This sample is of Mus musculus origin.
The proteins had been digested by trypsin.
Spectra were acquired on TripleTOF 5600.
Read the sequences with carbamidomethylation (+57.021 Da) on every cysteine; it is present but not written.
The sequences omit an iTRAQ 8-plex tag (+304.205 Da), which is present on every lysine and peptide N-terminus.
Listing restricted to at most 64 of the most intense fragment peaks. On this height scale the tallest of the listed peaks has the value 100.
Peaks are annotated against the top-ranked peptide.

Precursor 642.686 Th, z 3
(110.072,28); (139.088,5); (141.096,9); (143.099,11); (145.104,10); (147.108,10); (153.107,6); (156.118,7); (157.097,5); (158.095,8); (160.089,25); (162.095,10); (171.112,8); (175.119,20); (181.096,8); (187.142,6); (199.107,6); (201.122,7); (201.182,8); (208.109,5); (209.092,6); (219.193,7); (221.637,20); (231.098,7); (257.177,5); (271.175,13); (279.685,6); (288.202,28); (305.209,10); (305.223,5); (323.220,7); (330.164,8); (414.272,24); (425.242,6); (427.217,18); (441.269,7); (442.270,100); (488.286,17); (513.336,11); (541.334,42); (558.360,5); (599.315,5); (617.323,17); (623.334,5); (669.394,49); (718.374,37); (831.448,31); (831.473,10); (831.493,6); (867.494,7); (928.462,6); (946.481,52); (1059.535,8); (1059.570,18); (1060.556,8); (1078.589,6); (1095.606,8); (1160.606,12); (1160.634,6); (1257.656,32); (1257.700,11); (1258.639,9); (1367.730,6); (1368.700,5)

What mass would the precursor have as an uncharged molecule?
Applying (m/z − 1.00728) × 3 yields 1925.036 Da.

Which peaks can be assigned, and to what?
{"b1": 442.270, "y8": 946.481, "b3": 669.394, "b2": 541.334, "y6": 718.374, "y11": 1257.656, "y7": 831.448, "y2": 288.202, "immonium H": 110.072, "a1": 414.272, "y1": 175.119, "b1^2+": 221.637, "y9": 1059.570, "internal PTLD": 427.217, "y4": 488.286, "y5": 617.323, "b2^2+": 271.175, "y10": 1160.606, "a2": 513.336, "whole tag": 305.209, "internal TLD": 330.164, "y1-NH3": 158.095, "b7": 1095.606, "internal PT-H2O": 181.096, "internal PT-CO": 171.112, "b5": 867.494, "internal TE": 231.098, "y8-H2O": 928.462, "b7-NH3": 1078.589, "internal PT": 199.107, "b5-H2O^2+": 425.242, "y12-H2O": 1367.730, "y5-H2O": 599.315, "y12-NH3": 1368.700}

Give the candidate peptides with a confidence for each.
HVQPTLDLTEAELR (near certain, 99%)